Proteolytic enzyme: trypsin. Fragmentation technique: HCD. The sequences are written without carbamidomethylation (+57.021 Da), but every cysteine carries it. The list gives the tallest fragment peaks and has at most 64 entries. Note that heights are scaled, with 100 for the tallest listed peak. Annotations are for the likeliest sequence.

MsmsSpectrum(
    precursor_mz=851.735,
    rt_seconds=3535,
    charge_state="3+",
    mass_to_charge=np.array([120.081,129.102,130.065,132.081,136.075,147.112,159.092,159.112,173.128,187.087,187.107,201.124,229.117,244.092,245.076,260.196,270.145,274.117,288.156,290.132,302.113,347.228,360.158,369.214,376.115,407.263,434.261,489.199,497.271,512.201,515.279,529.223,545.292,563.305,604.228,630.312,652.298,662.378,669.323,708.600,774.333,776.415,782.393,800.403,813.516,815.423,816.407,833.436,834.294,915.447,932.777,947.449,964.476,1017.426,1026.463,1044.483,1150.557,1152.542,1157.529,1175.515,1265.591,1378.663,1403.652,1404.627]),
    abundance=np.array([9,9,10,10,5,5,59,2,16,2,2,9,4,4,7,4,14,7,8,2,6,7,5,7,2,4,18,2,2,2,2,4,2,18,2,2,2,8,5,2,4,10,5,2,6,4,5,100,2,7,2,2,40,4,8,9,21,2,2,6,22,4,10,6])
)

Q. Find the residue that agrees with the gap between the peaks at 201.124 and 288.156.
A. Measured gap 87.032 versus residue mass 87.032: a match to serine (S).

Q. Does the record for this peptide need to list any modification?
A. Modifications to report: none.

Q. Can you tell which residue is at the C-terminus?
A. Lysine, i.e. K.

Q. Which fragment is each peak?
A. 147.11 = y(1), 260.20 = y(2), 347.23 = y(3), 434.26 = y(4), 563.31 = y(5), 662.38 = y(6), 776.42 = y(7), 833.44 = y(8), 964.48 = y(9), 1150.56 = y(10), 1265.59 = y(11), 1378.66 = y(12), 201.12 = b(2), 288.16 = b(3), 515.28 = b(5), 630.31 = b(6), 800.40 = b(8), 915.45 = b(9), 1044.48 = b(10), 1175.52 = b(11), 1403.65 = b(13), 129.10 = y(1)-18, 545.29 = y(5)-18, 815.42 = y(8)-18, 816.41 = y(8)-17, 947.45 = y(9)-17, 270.15 = b(3)-18, 369.21 = b(4)-18, 497.27 = b(5)-18, 669.32 = b(7)-18, 782.39 = b(8)-18, 1026.46 = b(10)-18, 1157.53 = b(11)-18, 173.13 = a(2), 159.11 = SV-28 internal, 187.11 = SV internal, 229.12 = LD internal, 244.09 = QD internal, 245.08 = DE internal, 274.12 = DW-28 internal, 302.11 = DW internal, 360.16 = MLD internal, 376.12 = DEM internal, 489.20 = LDEM internal, 159.09 = immonium W

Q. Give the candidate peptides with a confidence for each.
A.
1. SLSVQDGLDEMLDWMGNVESSLK, 99%

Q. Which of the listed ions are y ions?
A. y1, y2, y3, y4, y5, y6, y7, y8, y9, y10, y11 and y12.

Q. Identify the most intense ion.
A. That peak, m/z 833.436, is y(8): the last 8 residues (GNVESSLK), charge 1+.

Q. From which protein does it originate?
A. Dystonin (DST, Q03001), residues 4159 to 4181.